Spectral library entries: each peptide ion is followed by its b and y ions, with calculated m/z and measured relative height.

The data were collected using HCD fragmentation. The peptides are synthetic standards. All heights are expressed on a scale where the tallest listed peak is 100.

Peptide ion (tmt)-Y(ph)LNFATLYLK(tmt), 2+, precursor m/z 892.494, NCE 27
376.276:100 [y1]
473.200:31 [b1]
489.360:70 [y2]
586.284:27 [b2]
652.423:46 [y3]
700.327:33 [b3]
765.507:24 [y4]
847.395:33 [b4]
866.555:39 [y5]
918.432:40 [b5]
937.592:29 [y6]
1019.480:8 [b6]
1084.660:15 [y7]
1132.564:11 [b7]
1198.703:17 [y8]
1295.627:18 [b8]
1311.787:15 [y9]
1408.712:20 [b9]

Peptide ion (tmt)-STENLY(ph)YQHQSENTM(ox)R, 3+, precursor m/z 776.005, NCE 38
175.119:35 [y1]
317.202:9 [b1]
322.154:4 [y2]
418.250:13 [b2]
509.722:20 [y8²⁺]
547.292:33 [b3]
655.283:5 [y10²⁺]
661.335:90 [b4]
666.288:6 [y5]
723.319:20 [b9²⁺]
753.320:23 [y6]
774.419:100 [b5]
787.348:16 [b10²⁺]
830.864:8 [b11²⁺]
881.378:20 [y7]
895.385:7 [b12²⁺]
952.407:6 [b13²⁺]
1017.449:50 [b6]
1018.437:31 [y8]
1180.512:23 [b7]
1308.571:27 [b8]
1309.559:16 [y10]

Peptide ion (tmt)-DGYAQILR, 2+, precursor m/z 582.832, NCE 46
175.119:98 [y1]
288.203:11 [y2]
345.197:22 [b1]
401.287:7 [y3]
402.219:31 [b2]
529.346:2 [y4]
565.282:100 [b3]
600.383:6 [y5]
636.319:81 [b4]
764.378:67 [b5]
820.468:47 [y7]
877.462:4 [b6]